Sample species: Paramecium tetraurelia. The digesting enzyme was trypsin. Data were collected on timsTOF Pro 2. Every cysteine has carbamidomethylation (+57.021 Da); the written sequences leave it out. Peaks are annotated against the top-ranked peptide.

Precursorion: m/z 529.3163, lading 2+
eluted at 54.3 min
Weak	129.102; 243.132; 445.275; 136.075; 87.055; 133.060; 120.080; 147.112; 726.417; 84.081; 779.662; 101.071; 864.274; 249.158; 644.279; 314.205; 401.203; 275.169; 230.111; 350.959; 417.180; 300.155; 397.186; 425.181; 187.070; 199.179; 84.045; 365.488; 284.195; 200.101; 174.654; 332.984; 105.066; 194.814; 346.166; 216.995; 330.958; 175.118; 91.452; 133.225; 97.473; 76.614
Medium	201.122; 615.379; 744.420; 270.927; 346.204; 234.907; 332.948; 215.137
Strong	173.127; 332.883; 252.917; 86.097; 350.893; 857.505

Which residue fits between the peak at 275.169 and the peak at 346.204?
Difference 71.035, in line with alanine (A) (residue mass 71.037).

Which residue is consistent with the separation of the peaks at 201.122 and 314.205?
Observed difference: 113.083. Matching residue: leucine or isoleucine (L/I). Residue mass: 113.084.

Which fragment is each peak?
y1 (147.11) | y2 (275.17) | y3 (346.20) | y4 (445.28) | y6 (615.38) | y7 (744.42) | y8 (857.51) | b2 (201.12) | b3 (314.21) | y1-H2O (129.10) | y7-H2O (726.42) | a2 (173.13) | internal EG (187.07) | internal AQ (200.10) | internal LE-CO (215.14) | internal LE (243.13) | internal LVA (284.20) | internal LEG (300.16) | immonium E-H2O (84.05) | immonium K-NH3 (84.08) | immonium L/I (86.10) | immonium Q (101.07)

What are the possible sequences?
- SILEGLVAQK (confidence 0.99)

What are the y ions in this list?
y1, y2, y3, y4, y6, y7 and y8.

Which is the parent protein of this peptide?
Trichocyst matrix protein T2-A (T2A, Q27173), residues 117 to 126 (other genes whose proteins hold it: 1).

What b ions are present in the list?
b2 and b3.